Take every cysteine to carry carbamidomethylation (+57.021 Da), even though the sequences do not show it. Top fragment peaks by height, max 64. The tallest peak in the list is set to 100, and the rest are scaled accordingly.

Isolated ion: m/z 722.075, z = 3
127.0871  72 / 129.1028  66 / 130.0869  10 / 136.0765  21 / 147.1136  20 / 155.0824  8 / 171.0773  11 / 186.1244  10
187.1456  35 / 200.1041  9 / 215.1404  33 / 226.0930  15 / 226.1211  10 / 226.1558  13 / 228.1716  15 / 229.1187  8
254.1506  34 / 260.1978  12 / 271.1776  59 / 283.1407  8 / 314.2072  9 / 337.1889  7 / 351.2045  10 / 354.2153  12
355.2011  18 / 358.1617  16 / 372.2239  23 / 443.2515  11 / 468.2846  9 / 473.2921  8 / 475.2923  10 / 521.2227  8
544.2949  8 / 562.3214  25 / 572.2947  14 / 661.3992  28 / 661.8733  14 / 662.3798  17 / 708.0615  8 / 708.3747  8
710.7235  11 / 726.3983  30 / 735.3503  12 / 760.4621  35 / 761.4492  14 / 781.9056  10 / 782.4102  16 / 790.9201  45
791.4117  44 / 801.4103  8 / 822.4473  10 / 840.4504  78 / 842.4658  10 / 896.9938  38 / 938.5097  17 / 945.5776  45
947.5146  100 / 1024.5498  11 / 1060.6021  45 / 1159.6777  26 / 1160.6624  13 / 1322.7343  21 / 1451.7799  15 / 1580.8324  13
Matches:
#1 VK[+43.0058]TIVEEYVDGKVVSSQIK | 90%
Modifications: carbamylation on K2 | Molecular formula: C96H162N24O32 | Matched intensity: 83% | Bond coverage: 15 of 18 | Protein's organism: Pogona vitticeps | Observed mass: 2163.203 Da | Residues the ladder does not order: V1-K2, G11-K12, S16-Q17
Matched peaks: {"y17²⁺": 947.5146, "y15²⁺": 840.4504, "b2-H2O²⁺": 127.0871, "y1-H2O": 129.1028, "b2": 271.1776, "y9": 945.5776, "y14²⁺": 790.9201, "y10": 1060.6021, "y16²⁺": 896.9938, "int(TI-CO)": 187.1456, "y7": 760.4621, "b2-NH3": 254.1506, "int(TI)": 215.1404, "y13²⁺": 726.3983, "y6": 661.3992, "y11": 1159.6777, "y5": 562.3214, "b3": 372.2239, "immonium Y": 136.0765, "y12": 1322.7343, "y1": 147.1136, "b3-NH3": 355.2011, "y17-H2O²⁺": 938.5097, "y12²⁺ 13C": 662.3798, "int(VEE)": 358.1617, "y14-NH3²⁺": 782.4102, "y13": 1451.7799, "int(KV)": 228.1716, "y12²⁺": 661.8733, "y14": 1580.8324, "b3-H2O": 354.2153, "y2": 260.1978, "int(TIVE)": 443.2515, "y18-NH3²⁺": 1024.5498, "b7": 842.4658, "y14-H2O²⁺": 781.9056, "y1-NH3": 130.0869, "y4": 475.2923, "int(GK)": 186.1244, "b4-NH3": 468.2846, "int(TIV)": 314.2072, "int(VE)": 229.1187, "b9-NH3²⁺": 544.2949, "y9²⁺": 473.2921}

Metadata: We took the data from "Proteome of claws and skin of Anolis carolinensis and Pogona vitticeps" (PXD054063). The study covers Anolis carolinensis and Pogona vitticeps. Sample conditions: material: back skin. Digested with trypsin. Instrument: Orbitrap Exploris 480; fragmentation: HCD.